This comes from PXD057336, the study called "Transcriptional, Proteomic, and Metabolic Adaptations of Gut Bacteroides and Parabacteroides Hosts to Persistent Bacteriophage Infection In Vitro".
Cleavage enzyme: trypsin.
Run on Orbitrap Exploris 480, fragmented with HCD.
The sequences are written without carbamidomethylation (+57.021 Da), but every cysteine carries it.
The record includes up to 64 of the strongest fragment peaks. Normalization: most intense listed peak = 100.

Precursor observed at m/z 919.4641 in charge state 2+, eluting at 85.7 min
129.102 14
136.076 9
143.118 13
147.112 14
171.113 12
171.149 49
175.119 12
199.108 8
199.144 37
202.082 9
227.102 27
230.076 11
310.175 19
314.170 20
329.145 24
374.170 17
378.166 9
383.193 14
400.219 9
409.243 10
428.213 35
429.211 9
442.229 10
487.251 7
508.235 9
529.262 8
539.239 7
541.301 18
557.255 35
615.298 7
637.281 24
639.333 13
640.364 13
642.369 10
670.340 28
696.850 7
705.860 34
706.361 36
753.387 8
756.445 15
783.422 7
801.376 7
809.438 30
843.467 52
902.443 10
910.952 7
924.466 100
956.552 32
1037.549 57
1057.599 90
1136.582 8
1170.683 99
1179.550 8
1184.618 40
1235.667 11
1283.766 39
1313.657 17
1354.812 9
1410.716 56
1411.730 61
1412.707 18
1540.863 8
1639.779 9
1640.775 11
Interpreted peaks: {"147.112": "y1 +K", "310.175": "y2 +Y", "409.243": "y3 +V", "639.333": "y5 +TE", "809.438": "y7 +GI", "924.466": "y8 +N(deam)", "1037.549": "y9 +I", "1184.618": "y10 +F", "1313.657": "y11 +E", "1410.716": "y12 +P", "705.860": "y12++", "1639.779": "y14 +DN", "199.144": "b2 +VV", "314.170": "b3 +D", "428.213": "b4 +N", "801.376": "b7 +PEF", "129.102": "y1-H2O", "696.850": "y12-H2O++", "508.235": "b5-NH3", "637.281": "b6-NH3", "171.149": "a2", "400.219": "a4", "910.952": "p-NH3++", "143.118": "int. GI-CO", "171.113": "int. GI", "199.108": "int. PE-CO", "202.082": "int. DN-CO", "227.102": "int. PE", "230.076": "int. DN", "329.145": "int. VDN", "374.170": "int. PEF", "487.251": "int. PEFI", "136.076": "immonium Y", "706.361": "y12++ 13C", "1411.730": "y12 13C", "1640.775": "y14 13C"}
Candidate sequences:
  VVDNPEFIN(deam)GITEVYK 0.99
PTMs: deamidation on N9
Elemental formula: C84H128N18O28
Matched intensity: 59%
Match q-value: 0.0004
Observed mass: 1836.914 Da